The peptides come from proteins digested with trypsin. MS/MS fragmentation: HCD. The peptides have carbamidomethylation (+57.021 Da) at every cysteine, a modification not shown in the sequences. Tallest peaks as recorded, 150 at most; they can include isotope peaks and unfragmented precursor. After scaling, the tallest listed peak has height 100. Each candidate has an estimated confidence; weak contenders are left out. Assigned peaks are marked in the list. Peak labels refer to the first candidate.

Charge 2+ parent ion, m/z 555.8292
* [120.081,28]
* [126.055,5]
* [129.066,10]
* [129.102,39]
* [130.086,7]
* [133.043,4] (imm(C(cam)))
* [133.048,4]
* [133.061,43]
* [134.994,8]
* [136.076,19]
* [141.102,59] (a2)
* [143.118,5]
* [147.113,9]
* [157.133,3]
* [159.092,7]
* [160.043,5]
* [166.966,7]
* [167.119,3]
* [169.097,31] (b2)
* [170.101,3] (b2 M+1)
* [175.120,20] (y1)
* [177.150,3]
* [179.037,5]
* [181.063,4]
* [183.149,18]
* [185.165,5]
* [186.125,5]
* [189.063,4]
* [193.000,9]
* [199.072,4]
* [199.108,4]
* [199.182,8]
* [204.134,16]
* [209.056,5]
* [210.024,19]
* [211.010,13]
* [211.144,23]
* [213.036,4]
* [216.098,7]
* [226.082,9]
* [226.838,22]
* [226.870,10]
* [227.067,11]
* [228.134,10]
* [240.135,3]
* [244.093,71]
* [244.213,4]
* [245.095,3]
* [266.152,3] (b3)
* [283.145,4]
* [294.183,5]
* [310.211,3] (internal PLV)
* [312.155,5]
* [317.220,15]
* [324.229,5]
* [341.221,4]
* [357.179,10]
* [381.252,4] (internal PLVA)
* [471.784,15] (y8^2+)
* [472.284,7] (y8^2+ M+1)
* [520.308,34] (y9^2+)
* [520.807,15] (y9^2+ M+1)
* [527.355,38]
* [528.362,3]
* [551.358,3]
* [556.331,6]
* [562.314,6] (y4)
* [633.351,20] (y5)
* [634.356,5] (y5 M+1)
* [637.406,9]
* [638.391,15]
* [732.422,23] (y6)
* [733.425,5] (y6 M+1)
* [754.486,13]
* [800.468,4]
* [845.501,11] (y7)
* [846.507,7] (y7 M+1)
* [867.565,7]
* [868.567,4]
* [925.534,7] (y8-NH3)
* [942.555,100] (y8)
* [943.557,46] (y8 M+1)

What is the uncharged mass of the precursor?
1109.644 Da, calculated as (m/z − 1.00728) × 2.

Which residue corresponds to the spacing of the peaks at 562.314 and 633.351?
The gap is 71.037, which matches alanine (A), residue mass 71.037.

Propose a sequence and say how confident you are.
APPLVACVKR
ID confidence: confident, 99%

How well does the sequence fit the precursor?
The error is +5.3 ppm relative to the theoretical m/z of 555.8262.

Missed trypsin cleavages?
1 (after K9).

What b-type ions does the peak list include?
b2 and b3.